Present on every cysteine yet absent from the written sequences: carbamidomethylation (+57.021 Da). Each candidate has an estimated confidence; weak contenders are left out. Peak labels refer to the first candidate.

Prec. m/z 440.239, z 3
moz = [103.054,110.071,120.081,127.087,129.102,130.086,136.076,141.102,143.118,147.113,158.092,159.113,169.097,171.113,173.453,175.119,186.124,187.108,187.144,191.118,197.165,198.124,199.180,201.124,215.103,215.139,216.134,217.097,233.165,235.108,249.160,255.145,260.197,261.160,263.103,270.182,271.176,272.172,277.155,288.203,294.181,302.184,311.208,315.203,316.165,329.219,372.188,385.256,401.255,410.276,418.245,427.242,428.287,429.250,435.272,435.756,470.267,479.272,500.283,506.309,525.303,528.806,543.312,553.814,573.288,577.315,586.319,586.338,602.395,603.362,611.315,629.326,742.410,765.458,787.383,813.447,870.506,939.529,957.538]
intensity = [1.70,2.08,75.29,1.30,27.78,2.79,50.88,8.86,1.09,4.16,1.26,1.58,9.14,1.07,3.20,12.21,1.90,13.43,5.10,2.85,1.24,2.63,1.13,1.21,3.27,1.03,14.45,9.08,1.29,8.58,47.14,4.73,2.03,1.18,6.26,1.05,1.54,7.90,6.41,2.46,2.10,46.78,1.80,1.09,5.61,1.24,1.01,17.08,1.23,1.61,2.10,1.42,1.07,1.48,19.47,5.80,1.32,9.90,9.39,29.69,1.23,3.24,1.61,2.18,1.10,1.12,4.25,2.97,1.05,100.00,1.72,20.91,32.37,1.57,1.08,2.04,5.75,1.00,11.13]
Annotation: 120.08 immonium F, 158.09 y1-NH3, 175.12 y1, 235.11 a2, 255.15 y2-NH3, 263.10 b2, 272.17 y2, 311.21 internal-SKL-H2O, 315.20 internal-VSK, 329.22 internal-SKL, 385.26 y3, 427.24 y7-NH3(2+), 428.29 internal-VSKL, 435.76 y7(2+), 470.27 y8-H2O(2+), 479.27 y8(2+), 500.28 y4, 528.81 y9(2+), 577.32 y10-H2O(2+), 586.32 y10(2+), 611.32 y5-H2O, 629.33 y5, 742.41 y6, 870.51 y7, 939.53 y8-H2O, 957.54 y8
Call: FDVSKLEDLPR (99%)
Modifications: none | Formula: C59H95N15O19 | Intensity explained: 35% | Protein: L-asparagine amidohydrolase (ansA, A0AA86AQI4) | Position in protein: 225-235 | Organism: Sulfurospirillum multivorans | Observed mass: 1317.695 Da | Specificity: one end was not made by the enzyme | Order not fixed by the main ion series: none

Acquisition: The study's record names Sulfurospirillum multivorans and Sulfurospirillum cavolei NBRC 109482. Experimental condition: material: cells; extract: crude extract, short SDS gel cleanup. The enzyme used for digestion was trypsin. Data were collected with HCD fragmentation on Orbitrap Fusion.